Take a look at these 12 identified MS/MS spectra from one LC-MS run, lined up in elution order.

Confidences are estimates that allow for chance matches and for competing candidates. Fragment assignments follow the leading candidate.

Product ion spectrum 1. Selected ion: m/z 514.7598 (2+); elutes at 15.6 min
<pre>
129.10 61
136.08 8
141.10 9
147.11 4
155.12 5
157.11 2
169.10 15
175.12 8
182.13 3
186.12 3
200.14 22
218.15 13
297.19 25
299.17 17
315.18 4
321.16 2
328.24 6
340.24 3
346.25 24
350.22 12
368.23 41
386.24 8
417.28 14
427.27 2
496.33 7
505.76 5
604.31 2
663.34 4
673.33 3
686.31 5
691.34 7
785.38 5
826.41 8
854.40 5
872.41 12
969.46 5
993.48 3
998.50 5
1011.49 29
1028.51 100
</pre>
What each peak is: 175.12 (y1 +R), 686.31 (y6), 785.38 (y7 +V), 872.41 (y8 +S), 604.31 (b6), 691.34 (b7 +S), 854.40 (b8 +Y), 157.11 (y1-H2O), 321.16 (y2-NH3), 673.33 (b7-H2O), 663.34 (a7), 826.41 (a8), 505.76 (prec-H2O(2+)), 1028.51 (prec), 136.08 (immonium Y)
Leading candidate: RSVSSSSYR (90%)
Molecular formula: C41H69N15O16; Source protein: Vimentin (VIM, P08670); Order taken from the database: none

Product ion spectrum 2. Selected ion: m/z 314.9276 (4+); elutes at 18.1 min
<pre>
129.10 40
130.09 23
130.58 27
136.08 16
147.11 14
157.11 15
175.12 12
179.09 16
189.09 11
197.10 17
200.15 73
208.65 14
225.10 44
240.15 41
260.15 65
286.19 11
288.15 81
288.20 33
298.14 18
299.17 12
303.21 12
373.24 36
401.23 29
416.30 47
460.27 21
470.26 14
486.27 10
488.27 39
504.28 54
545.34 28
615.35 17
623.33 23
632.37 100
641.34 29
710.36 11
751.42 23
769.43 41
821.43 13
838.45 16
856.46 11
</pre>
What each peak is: 147.11 (y1 +K), 303.21 (y2 +R), 416.30 (y3 +L), 208.65 (y3(2+)), 545.34 (y4 +E), 632.37 (y5 +S), 769.43 (y6 +H), 856.46 (y7 +S), 288.15 (b2 +RM), 401.23 (b3 +I), 488.27 (b4 +S), 129.10 (y1-H2O), 130.09 (y1-NH3), 286.19 (y2-NH3), 615.35 (y5-NH3), 751.42 (y6-H2O), 838.45 (y7-H2O), 470.26 (b4-H2O), 260.15 (a2), 373.24 (a3), 460.27 (a4), 197.10 (int(SH-CO)), 225.10 (int(SH)), 486.27 (int(SELR))
Leading candidate: RMISHSELRK (99%)
Molecular formula: C52H93N19O15S; Source protein: Putative phosphoserine phosphatase-like protein (PSPHP1, O15172); Order taken from the database: R1-M2

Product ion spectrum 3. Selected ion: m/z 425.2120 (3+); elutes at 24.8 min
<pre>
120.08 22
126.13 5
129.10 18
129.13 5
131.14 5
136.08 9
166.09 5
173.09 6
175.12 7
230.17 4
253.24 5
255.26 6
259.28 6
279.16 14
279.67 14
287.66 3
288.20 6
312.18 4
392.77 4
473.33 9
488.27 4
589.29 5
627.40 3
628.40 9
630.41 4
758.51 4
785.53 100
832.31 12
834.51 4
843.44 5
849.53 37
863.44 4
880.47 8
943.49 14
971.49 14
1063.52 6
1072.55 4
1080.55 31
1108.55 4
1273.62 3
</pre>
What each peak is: 166.09 (y1 +F), 843.44 (b7), 971.49 (b8 +Q), 1108.55 (b9 +H), 173.09 (a2), 943.49 (a8), 1080.55 (a9), 1273.62 (prec), 120.08 (immonium F)
Leading candidate: AEMRARQQHF (90%)
Molecular formula: C53H84N20O15S; Source protein: SWI/SNF complex subunit SMARCC2 (SMARCC2, Q8TAQ2); Order taken from the database: A1-Q7

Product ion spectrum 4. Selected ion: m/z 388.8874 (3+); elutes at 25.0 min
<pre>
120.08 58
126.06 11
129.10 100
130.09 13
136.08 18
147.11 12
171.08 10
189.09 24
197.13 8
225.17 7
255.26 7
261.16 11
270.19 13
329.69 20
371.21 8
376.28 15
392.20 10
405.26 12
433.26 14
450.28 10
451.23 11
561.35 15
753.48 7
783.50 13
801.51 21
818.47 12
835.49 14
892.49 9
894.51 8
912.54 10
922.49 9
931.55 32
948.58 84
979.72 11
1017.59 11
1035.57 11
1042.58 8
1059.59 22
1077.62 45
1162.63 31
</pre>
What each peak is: 450.28 (y3 +RKF), 835.49 (y6 +RQT), 948.58 (y7 +I), 1077.62 (y8 +E), 433.26 (y3-NH3), 818.47 (y6-NH3), 931.55 (y7-NH3), 1059.59 (y8-H2O), 189.09 (a2), 270.19 (int(IR)), 120.08 (immonium F)
Leading candidate: SEIRQTRKF (99%)
Molecular formula: C50H85N17O15; Source protein: Coiled-coil and C2 domain-containing protein 2A (CC2D2A, Q9P2K1); Order taken from the database: R4-T6, R7-F9

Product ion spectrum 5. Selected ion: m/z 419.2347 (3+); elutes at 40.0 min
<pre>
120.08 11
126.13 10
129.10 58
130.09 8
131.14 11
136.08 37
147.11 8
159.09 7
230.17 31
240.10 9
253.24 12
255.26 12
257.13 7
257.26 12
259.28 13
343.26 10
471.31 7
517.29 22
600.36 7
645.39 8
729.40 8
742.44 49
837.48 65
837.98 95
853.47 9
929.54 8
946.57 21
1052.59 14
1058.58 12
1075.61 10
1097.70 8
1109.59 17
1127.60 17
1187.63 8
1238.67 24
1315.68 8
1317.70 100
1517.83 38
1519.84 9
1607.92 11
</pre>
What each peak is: 517.29 (y4), 645.39 (y5 +K), 742.44 (y6 +P), 1127.60 (y9 +EQQ), 853.47 (y7-NH3), 1109.59 (y9-H2O), 159.09 (immonium W)
Leading candidate: KEQQPKVRGW (90%)
Molecular formula: C56H90N18O15; Source protein: Peroxisomal membrane protein PEX13 (PEX13, Q92968); Order taken from the database: E2-Q4, V7-W10

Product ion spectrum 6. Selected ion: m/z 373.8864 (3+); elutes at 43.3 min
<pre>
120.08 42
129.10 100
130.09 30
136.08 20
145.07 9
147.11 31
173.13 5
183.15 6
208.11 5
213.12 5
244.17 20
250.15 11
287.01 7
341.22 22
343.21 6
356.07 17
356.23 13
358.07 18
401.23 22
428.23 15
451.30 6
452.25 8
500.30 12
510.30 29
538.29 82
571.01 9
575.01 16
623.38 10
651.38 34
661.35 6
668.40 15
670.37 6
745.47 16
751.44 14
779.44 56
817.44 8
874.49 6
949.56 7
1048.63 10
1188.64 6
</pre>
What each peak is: 147.11 (y1 +K), 244.17 (y2 +P), 341.22 (y3 +P), 401.23 (b3 +RLM), 538.29 (b4 +H), 651.38 (b5 +I), 779.44 (b6 +Q), 129.10 (y1-H2O), 130.09 (y1-NH3), 452.25 (y4-NH3), 510.30 (a4), 623.38 (a5), 751.44 (a6)
Leading candidate: RLMHIQPPK (99%)
Molecular formula: C50H86N16O11S; Source protein: Mediator of RNA polymerase II transcription subunit 19 (MED19, A0JLT2); Order taken from the database: R1-M3

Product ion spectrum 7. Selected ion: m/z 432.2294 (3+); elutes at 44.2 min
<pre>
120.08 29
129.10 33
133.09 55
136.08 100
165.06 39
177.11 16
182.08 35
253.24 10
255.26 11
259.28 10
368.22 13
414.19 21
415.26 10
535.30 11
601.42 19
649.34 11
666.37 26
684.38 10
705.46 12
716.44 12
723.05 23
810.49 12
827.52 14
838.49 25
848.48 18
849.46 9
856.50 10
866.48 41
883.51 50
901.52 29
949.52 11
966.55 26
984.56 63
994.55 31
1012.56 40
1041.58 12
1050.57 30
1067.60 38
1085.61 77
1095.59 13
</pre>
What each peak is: 182.08 (y1 +Y), 684.38 (b5), 1012.56 (b8 +ISQ), 666.37 (b5-H2O), 866.48 (b7-H2O), 994.55 (b8-H2O), 1095.59 (b9-H2O), 984.56 (a8), 136.08 (immonium Y)
Leading candidate: EEIRRISQTY (90%)
Molecular formula: C55H91N17O19; Source protein: Annexin A4 (ANXA4, P09525); Order taken from the database: E1-R5, I6-Q8

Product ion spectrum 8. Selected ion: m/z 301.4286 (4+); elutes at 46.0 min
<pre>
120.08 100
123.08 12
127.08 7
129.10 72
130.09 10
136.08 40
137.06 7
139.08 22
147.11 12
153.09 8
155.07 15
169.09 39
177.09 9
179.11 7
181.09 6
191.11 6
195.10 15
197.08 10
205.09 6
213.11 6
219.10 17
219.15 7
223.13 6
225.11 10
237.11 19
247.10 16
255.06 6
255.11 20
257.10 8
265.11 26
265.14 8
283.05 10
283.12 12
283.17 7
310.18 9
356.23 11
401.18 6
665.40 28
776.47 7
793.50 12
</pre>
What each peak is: 147.11 (y1 +K), 310.18 (y2 +Y), 665.40 (y6), 793.50 (y7 +K), 129.10 (y1-H2O), 130.09 (y1-NH3), 776.47 (y7-NH3), 219.15 (a2), 356.23 (int(GGKI)), 120.08 (immonium F), 136.08 (immonium Y)
Leading candidate: FVYKGGKIYK (90%)
Molecular formula: C60H91N13O13; Order taken from the database: F1-Y3, G5-I8

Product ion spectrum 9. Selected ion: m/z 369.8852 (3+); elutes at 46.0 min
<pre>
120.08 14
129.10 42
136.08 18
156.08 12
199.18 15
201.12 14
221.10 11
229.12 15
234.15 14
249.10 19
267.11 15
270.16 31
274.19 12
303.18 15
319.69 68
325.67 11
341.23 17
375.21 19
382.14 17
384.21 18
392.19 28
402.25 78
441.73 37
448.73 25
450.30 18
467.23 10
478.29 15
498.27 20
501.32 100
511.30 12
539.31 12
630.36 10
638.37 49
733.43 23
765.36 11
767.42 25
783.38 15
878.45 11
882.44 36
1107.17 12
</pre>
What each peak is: 234.15 (y2 +SK), 630.36 (y5 +PWI), 767.42 (y6 +H), 384.21 (y6(2+)), 341.23 (b3 +ALR), 478.29 (b4 +H), 129.10 (y1-H2O), 375.21 (y6-H2O(2+)), 450.30 (a4)
Leading candidate: ALRHPWISK (90%)
Molecular formula: C52H82N16O11; Source protein: Dual specificity tyrosine-phosphorylation-regulated kinase 3 (DYRK3, O43781); Order taken from the database: A1-R3, P5-I7, S8-K9

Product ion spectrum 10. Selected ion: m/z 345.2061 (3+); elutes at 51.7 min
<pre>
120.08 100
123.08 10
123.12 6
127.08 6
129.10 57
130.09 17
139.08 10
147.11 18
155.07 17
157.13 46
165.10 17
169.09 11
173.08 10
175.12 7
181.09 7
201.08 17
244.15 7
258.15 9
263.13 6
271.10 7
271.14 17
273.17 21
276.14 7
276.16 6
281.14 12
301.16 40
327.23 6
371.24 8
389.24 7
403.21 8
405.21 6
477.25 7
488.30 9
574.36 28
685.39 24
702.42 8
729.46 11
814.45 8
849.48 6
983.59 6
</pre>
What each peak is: 147.11 (y1 +K), 276.16 (y2 +E), 389.24 (y3 +L), 574.36 (y5 +GK), 702.42 (y6 +Q), 849.48 (y7 +F), 129.10 (y1-H2O), 130.09 (y1-NH3), 258.15 (y2-H2O), 685.39 (y6-NH3), 157.13 (a2), 276.14 (int(FQ)), 120.08 (immonium F)
Leading candidate: AIFQGKLEK (99%)
Molecular formula: C48H80N12O13; Source protein: Phospholipid-transporting ATPase VB (ATP10B, O94823); Order taken from the database: A1-I2, G5-K6

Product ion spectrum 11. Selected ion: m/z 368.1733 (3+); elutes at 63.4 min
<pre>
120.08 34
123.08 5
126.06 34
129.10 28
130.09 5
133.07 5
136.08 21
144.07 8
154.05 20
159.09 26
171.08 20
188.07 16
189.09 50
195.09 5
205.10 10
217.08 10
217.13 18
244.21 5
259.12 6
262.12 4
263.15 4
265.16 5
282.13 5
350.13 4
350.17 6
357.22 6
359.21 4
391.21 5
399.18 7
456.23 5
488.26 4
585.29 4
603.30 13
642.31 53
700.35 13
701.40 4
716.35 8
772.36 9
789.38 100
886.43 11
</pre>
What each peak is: 205.10 (y1 +W), 262.12 (y2 +G), 399.18 (y3 +H), 642.31 (y5 +SR), 789.38 (y6 +F), 886.43 (y7 +P), 217.08 (b2 +SE), 772.36 (y6-NH3), 189.09 (a2), 195.09 (int(HG)), 391.21 (int(FSR)), 488.26 (int(PFSR)), 120.08 (immonium F), 159.09 (immonium W)
Leading candidate: SEPFSRHGW (99%)
Molecular formula: C50H67N15O14; Source protein: Protein Jumonji (JARID2, Q92833); Order taken from the database: S1-E2, S5-R6

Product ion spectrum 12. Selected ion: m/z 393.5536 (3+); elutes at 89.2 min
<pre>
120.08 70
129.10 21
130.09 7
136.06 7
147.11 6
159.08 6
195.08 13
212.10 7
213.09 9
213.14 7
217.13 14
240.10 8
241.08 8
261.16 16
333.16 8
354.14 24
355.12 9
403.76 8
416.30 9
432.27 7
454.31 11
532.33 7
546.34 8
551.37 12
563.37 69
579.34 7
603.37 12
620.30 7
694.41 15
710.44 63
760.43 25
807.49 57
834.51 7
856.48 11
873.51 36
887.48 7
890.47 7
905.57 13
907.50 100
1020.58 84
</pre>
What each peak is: 532.33 (y4), 603.37 (y5 +A), 873.51 (y7 +NR), 1020.58 (y8 +F), 159.08 (b2 +GT), 856.48 (y7-NH3), 120.08 (immonium F)
Leading candidate: GTFNRAMLRL (90%)
Molecular formula: C51H87N17O13S; Source protein: Cytoplasmic dynein 1 heavy chain 1 (DYNC1H1, Q14204); Order taken from the database: G1-T2, N4-R5, M7-L10

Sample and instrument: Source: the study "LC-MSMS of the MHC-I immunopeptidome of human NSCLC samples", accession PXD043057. Source organism: Homo sapiens. Proteogenomic study of the MHC class I immunopeptidome of primary non-small cell lung cancer tumors, using sample-specific RNA-seq databases to identify MHC I-associated peptides and classify them as mutated or unmutated tumor antigens. All runs are tumor samples from individual patients, some injected twice, with no treatment or control groups. The peptides were measured without protease digestion. Instrument = orbitrap.